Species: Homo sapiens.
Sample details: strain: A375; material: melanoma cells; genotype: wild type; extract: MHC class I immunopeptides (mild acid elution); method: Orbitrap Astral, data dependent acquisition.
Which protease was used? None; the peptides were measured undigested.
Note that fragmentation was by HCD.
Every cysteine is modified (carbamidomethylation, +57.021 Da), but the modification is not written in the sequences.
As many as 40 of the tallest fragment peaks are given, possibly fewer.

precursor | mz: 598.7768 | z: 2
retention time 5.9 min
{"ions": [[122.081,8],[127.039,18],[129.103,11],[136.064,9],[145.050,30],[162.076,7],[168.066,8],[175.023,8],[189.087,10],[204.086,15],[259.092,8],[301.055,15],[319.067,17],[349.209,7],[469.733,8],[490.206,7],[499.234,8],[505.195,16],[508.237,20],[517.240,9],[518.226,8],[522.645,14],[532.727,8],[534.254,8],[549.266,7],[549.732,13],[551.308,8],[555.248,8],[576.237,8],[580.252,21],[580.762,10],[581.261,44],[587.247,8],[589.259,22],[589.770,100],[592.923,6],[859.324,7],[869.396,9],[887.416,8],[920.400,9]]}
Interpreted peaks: b2 (259.092), y7^2 (469.733), b8-18^2 (499.234), b8^2 (508.237), y8^2 (534.254), prec-18^2 (589.770), b7-18 (869.396), b7 (887.416)
Best hit: EENEEKKQY 0.95
Mods: none | Error: +2.8 ppm | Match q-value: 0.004 | Organism: Homo sapiens